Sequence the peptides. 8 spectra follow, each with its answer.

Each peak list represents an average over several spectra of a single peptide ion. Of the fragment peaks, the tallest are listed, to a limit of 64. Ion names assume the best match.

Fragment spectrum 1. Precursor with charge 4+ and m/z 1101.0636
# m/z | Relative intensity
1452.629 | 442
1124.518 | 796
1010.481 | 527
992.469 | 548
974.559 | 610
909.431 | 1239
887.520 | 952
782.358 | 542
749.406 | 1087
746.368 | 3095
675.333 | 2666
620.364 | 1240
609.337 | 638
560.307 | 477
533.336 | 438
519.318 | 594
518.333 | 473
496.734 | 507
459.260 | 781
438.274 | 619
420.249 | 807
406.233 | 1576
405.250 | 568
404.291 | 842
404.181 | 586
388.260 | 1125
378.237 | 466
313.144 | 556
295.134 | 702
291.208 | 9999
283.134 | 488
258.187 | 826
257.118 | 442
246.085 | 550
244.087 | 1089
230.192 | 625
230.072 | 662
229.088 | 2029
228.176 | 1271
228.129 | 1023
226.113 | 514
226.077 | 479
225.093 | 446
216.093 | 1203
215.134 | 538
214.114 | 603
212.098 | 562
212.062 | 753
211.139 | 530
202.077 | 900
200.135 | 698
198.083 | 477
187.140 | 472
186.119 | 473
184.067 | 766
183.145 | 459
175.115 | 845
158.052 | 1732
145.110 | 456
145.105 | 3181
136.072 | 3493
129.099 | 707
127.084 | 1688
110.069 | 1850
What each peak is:
y(1)+ +K(itraq4): 291.21
y(2)+ +D: 406.23
y(3)+ +I: 519.32
y(4)+ +T: 620.36
y(5)+ +E: 749.41
b(1)+ +(itraq4)-I: 258.19
b(3)+ +SN: 459.26
b(4)+ +T: 560.31
b(5)+ +D: 675.33
b(6)+ +A: 746.37
b(7)+ +Y: 909.43
b(8)+ +T: 1010.48
b(9)+ +N: 1124.52
b(8)-H2O+: 992.47
a(1)+: 230.19
Imm-Y: 136.07
tag ion: 145.11
Match: (itraq4)-ISNTDAYTNITLQDIENNK(itraq4)NK(itraq4)ENNNMNIETIDK(itraq4), 90%
Order not fixed by the main ion series: S2-N3, I10-I28

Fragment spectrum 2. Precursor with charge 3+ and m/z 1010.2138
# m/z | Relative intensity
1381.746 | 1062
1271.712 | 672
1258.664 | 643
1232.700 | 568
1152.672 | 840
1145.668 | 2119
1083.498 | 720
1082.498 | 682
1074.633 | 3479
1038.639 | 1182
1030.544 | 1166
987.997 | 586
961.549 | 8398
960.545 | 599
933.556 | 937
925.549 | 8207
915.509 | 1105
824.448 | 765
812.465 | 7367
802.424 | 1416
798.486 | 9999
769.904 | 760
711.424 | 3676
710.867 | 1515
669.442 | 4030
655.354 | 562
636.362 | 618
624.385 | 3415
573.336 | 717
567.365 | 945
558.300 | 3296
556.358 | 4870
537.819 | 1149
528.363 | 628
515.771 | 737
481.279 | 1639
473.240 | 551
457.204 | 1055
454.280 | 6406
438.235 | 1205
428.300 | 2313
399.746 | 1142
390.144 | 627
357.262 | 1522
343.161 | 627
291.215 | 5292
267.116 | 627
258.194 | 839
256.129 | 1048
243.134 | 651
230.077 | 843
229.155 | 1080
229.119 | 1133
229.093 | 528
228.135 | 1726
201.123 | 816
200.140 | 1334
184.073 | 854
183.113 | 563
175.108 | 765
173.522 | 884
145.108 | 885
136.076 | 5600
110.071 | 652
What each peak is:
y(1)+ +K(itraq4): 291.22
y(2)+ +Y: 454.28
y(3)+ +I: 567.37
y(4)+ +G: 624.39
y(6)+ +TS: 812.47
y(7)+ +I: 925.55
y(8)+ +I: 1038.64
y(9)+ +N: 1152.67
y(11)+ +DN: 1381.75
b(1)+ +(itraq4)-L: 258.19
b(2)+ +V: 357.26
b(3)+ +A: 428.30
b(4)+ +Q: 556.36
b(5)+ +L: 669.44
b(6)+ +E: 798.49
b(7)+ +Y: 961.55
b(8)+ +I: 1074.63
b(9)+ +A: 1145.67
b(10)+ +S: 1232.70
b(11)-H2O+: 1271.71
a(4)+: 528.36
a(7)+: 933.56
internal NI-CO: 200.14
internal ID-CO: 201.12
internal NI: 228.14
internal NN: 229.09
internal ID: 229.12
internal DN: 230.08
internal LE: 243.13
internal NID: 343.16
internal SGMN: 390.14
internal NIDN: 457.20
Imm-Y: 136.08
tag ion: 145.11
Match: (itraq4)-LVAQLEYIASGMNIDNNIITSGIYK(itraq4), 99%
Order not fixed by the main ion series: G11-I14, D15-N16, T20-S21

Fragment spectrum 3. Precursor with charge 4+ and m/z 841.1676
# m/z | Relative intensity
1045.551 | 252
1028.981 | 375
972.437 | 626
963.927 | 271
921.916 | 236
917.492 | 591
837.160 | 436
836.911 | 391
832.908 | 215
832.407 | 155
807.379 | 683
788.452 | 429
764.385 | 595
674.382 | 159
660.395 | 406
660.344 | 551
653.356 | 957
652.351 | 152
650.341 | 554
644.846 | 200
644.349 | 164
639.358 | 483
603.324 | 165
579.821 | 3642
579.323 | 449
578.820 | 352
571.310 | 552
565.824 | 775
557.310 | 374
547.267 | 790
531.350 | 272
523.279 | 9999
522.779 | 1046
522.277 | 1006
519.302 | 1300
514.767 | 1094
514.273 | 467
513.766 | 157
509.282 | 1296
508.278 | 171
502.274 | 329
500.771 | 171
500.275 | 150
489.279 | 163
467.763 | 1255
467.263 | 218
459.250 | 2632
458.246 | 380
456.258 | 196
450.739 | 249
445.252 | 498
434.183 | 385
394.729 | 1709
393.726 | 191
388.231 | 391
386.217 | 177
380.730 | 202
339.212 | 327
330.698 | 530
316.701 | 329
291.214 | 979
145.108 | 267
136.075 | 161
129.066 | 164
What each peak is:
y(1)+ +K(itraq4): 291.21
y(3)+ +NN: 519.30
y(4)+ +M: 650.34
y(5)+ +N: 764.39
y(11)++: 807.38
y(13)++ +ND: 921.92
y(14)++ +T: 972.44
y(15)++ +L: 1028.98
b(2)+ +(itraq4)-K(itraq4)N: 531.35
b(3)+ +E: 660.40
b(3)++: 330.70
b(4)+ +Q: 788.45
b(4)++: 394.73
b(5)+ +E: 917.49
b(5)++: 459.25
b(6)+ +Q: 1045.55
b(6)++: 523.28
b(7)++ +L: 579.82
b(8)++ +F: 653.36
y(2)-NH3+: 388.23
y(3)-NH3+: 502.27
y(14)-NH3++: 963.93
b(4)-NH3++: 386.22
b(5)-NH3++: 450.74
b(6)-H2O++: 514.27
b(6)-NH3++: 514.77
b(7)-NH3++: 571.31
b(8)-H2O++: 644.35
b(8)-NH3++: 644.85
precursor-NH3++++: 836.91
internal DK(itraq4)T: 489.28
internal TNDK(itraq4): 603.32
tag ion: 145.11
precursor-NH3++++ 13C: 837.16
Match: (itraq4)-K(itraq4)NEQEQLFLTNDK(itraq4)TDMDDNMNNK(itraq4), 99%
Order not fixed by the main ion series: K1-N2, N11-D12, K13-D18

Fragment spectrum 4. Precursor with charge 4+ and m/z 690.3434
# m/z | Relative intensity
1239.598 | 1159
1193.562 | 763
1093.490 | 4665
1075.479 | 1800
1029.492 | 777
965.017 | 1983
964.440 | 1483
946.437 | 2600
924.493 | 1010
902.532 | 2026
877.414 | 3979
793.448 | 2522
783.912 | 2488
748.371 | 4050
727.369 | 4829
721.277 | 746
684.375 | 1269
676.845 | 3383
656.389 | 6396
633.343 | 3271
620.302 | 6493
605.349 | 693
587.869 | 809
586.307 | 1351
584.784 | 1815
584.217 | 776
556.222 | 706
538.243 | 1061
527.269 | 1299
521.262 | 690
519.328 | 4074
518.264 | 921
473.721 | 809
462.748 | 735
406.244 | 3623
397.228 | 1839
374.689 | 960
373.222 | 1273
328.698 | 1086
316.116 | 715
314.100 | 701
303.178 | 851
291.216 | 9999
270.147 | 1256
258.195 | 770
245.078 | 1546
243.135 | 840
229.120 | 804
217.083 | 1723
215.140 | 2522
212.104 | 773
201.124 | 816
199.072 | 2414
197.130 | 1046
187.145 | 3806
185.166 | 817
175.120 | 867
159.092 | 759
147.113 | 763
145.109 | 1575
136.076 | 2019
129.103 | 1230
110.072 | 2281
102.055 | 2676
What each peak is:
y(1)+ +K(itraq4): 291.22
y(2)+ +D: 406.24
y(3)+ +I: 519.33
y(4)+ +H: 656.39
y(4)++: 328.70
y(5)+ +H: 793.45
y(5)++: 397.23
y(6)+ +M: 924.49
y(6)++: 462.75
y(7)++ +E: 527.27
y(8)++ +D: 584.78
y(9)+ +A: 1239.60
y(9)++: 620.30
y(10)++ +I: 676.85
y(11)++ +T: 727.37
y(12)++ +L: 783.91
b(1)+ +(itraq4)-I: 258.20
b(2)+ +D: 373.22
b(4)+ +M(ox)I: 633.34
b(5)+ +D: 748.37
b(6)+ +E: 877.41
b(7)+ +S: 964.44
b(8)+ +E: 1093.49
y(7)-H2O++: 518.26
b(5)-CH4SO+: 684.38
b(7)-H2O+: 946.44
b(8)-CH4SO+: 1029.49
b(8)-H2O+: 1075.48
a(4)+: 605.35
internal LT-CO: 187.15
internal LT-H2O: 197.13
internal ES-H2O: 199.07
internal ID-CO: 201.12
internal LT: 215.14
internal ES: 217.08
internal ID: 229.12
internal DE: 245.08
internal ADE: 316.12
Imm-E: 102.06
Imm-H: 110.07
tag ion: 145.11
Match: (itraq4)-IDM(ox)IDESEVLTIADEMHHIDK(itraq4), 99%
Order not fixed by the main ion series: M3-I4

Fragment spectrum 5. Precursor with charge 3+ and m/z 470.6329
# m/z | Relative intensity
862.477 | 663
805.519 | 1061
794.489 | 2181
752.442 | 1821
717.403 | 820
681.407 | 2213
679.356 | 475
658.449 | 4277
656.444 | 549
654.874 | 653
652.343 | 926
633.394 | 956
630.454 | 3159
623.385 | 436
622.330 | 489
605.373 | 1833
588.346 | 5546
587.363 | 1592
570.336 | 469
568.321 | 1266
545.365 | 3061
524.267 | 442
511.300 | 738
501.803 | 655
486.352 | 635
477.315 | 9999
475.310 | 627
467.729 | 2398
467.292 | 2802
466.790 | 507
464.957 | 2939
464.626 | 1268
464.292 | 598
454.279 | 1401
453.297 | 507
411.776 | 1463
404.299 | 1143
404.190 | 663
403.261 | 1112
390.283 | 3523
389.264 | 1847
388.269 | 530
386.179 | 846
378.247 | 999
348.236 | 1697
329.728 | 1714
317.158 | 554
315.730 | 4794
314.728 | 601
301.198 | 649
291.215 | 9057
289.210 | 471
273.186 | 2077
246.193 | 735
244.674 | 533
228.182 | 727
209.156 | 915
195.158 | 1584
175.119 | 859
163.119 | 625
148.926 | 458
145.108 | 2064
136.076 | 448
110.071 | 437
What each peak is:
y(1)+ +K(itraq4): 291.22
y(2)+ +V: 390.28
y(3)+ +S: 477.32
y(4)+ +Q: 605.37
y(5)+ +F: 752.44
b(1)++ +(itraq4)-K(itraq4): 209.16
b(2)++ +A: 244.67
b(3)+ +G: 545.37
b(3)++: 273.19
b(4)+ +I: 658.45
b(4)++: 329.73
b(5)+ +F: 805.52
b(5)++: 403.26
b(6)++ +Q: 467.29
y(4)-H2O+: 587.36
y(4)-NH3+: 588.35
b(7)-H2O++: 501.80
a(4)+: 630.45
precursor-H2O+++: 464.63
precursor-NH3+++: 464.96
tag ion: 145.11
Match: (itraq4)-K(itraq4)AGIFQSVK(itraq4), 99%
Order not fixed by the main ion series: none

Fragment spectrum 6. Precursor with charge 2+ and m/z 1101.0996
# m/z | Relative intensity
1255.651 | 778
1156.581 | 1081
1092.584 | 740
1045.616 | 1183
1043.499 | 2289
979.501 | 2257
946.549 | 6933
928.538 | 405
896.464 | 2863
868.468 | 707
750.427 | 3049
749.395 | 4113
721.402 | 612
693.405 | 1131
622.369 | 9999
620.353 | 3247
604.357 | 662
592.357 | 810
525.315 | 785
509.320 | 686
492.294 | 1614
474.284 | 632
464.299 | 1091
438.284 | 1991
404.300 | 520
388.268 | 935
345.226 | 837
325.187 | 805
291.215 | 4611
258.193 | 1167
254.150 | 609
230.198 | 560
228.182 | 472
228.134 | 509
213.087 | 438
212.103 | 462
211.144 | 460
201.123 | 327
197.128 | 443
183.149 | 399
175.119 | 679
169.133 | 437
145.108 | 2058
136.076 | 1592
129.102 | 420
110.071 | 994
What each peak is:
y(1)+ +K(itraq4): 291.22
y(2)+ +F: 438.28
y(3)+ +S: 525.32
y(4)+ +P: 622.37
y(5)+ +A: 693.41
y(6)+ +G: 750.43
y(8)+ +PV: 946.55
y(9)+ +V: 1045.62
b(1)+ +(itraq4)-L: 258.19
b(2)+ +S: 345.23
b(3)+ +F: 492.29
b(4)+ +Q: 620.35
b(5)+ +E: 749.40
b(6)+ +F: 896.46
b(7)+ +M(ox): 1043.50
b(8)+ +I: 1156.58
b(9)+ +V: 1255.65
y(4)-H2O+: 604.36
y(8)-H2O+: 928.54
b(3)-H2O+: 474.28
b(7)-CH4SO+: 979.50
a(1)+: 230.20
a(3)+: 464.30
a(4)+: 592.36
a(5)+: 721.40
a(6)+: 868.47
precursor-NH3++: 1092.58
internal VP-CO: 169.13
internal VP: 197.13
internal VGA: 228.13
internal PVG: 254.15
internal PVGA: 325.19
tag ion: 145.11
Match: (itraq4)-LSFQEFM(ox)IVPVGAPSFK(itraq4), 99%
Order not fixed by the main ion series: P10-V11

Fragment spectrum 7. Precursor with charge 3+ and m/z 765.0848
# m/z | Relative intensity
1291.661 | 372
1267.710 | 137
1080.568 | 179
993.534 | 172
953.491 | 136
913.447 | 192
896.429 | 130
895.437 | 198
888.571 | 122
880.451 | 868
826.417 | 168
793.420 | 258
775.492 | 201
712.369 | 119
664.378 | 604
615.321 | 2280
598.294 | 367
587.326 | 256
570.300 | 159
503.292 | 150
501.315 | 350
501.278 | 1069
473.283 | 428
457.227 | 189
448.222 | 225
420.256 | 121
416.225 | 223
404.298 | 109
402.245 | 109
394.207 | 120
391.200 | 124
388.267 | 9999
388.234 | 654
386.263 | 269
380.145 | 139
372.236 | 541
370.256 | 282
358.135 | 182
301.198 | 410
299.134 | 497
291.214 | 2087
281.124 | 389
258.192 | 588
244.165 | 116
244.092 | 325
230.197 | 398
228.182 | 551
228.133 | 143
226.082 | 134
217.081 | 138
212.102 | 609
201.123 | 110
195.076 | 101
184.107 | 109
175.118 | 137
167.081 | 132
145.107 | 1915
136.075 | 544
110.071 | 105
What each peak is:
y(1)+ +K(itraq4): 291.21
y(2)+ +P: 388.27
y(3)+ +D: 503.29
y(4)+ +K(itraq4): 775.49
y(5)+ +I: 888.57
y(8)+ +SEY: 1267.71
b(1)+ +(itraq4)-L: 258.19
b(2)+ +N: 372.24
b(3)+ +E: 501.28
b(4)+ +N: 615.32
b(5)+ +P: 712.37
b(6)+ +N: 826.42
b(7)+ +S: 913.45
b(14)++: 953.49
y(2)-H2O+: 370.26
b(4)-NH3+: 598.29
b(7)-H2O+: 895.44
a(1)+: 230.20
a(3)+: 473.28
a(4)+: 587.33
internal NP-CO: 184.11
internal SI: 201.12
internal NP: 212.10
internal SE: 217.08
internal NE-H2O: 226.08
internal NE: 244.09
internal PNS-H2O: 281.12
internal PNS: 299.13
internal NEN: 358.14
internal SEY: 380.15
internal K(itraq4)D: 388.23
internal IK(itraq4)D: 501.32
internal YIK(itraq4)D: 664.38
Imm-Y: 136.08
tag ion: 145.11
b(7)-H2O+ 13C: 896.43
Match: (itraq4)-LNENPNSISEYIK(itraq4)DPK(itraq4), 99%
Order not fixed by the main ion series: S9-Y11

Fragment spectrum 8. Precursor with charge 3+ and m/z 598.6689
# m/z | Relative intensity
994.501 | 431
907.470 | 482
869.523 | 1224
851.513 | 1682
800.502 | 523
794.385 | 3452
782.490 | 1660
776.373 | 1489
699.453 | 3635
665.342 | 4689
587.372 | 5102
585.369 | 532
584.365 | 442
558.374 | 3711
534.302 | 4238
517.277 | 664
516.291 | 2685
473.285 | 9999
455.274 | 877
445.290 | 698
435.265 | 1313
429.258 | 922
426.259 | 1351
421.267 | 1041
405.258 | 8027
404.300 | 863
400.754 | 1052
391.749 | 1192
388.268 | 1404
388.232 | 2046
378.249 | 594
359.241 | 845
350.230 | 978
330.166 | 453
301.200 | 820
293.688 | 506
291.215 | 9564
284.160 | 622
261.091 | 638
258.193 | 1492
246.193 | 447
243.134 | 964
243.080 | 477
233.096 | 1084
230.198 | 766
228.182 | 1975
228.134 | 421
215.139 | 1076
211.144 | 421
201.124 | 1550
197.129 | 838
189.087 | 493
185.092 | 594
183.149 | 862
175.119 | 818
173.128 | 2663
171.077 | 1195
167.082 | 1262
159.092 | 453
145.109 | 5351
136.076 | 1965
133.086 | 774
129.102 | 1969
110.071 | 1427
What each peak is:
y(1)+ +K(itraq4): 291.22
y(2)+ +N: 405.26
y(3)+ +E: 534.30
y(4)+ +M: 665.34
y(5)+ +E: 794.39
y(6)+ +I: 907.47
y(7)+ +S: 994.50
b(1)+ +(itraq4)-I: 258.19
b(2)+ +T: 359.24
b(3)+ +N: 473.29
b(5)+ +LL: 699.45
b(6)+ +T: 800.50
y(2)-NH3+: 388.23
y(3)-H2O+: 516.29
y(3)-NH3+: 517.28
y(5)-H2O+: 776.37
b(3)-H2O+: 455.27
b(6)-H2O+: 782.49
b(7)-H2O+: 869.52
a(1)+: 230.20
a(3)+: 445.29
internal TS-H2O: 171.08
internal SI-CO: 173.13
internal TS: 189.09
internal LT-H2O: 197.13
internal SI: 201.12
internal LT: 215.14
internal NL: 228.13
internal EM-CO: 233.10
internal EM-H2O: 243.08
internal IE: 243.13
internal EM: 261.09
internal SIE: 330.17
tag ion: 145.11
Match: (itraq4)-ITNLLTSIEMENK(itraq4), 99%
Order not fixed by the main ion series: none

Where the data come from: The sample was taken from Plasmodium falciparum. Spectra were acquired by HCD fragmentation.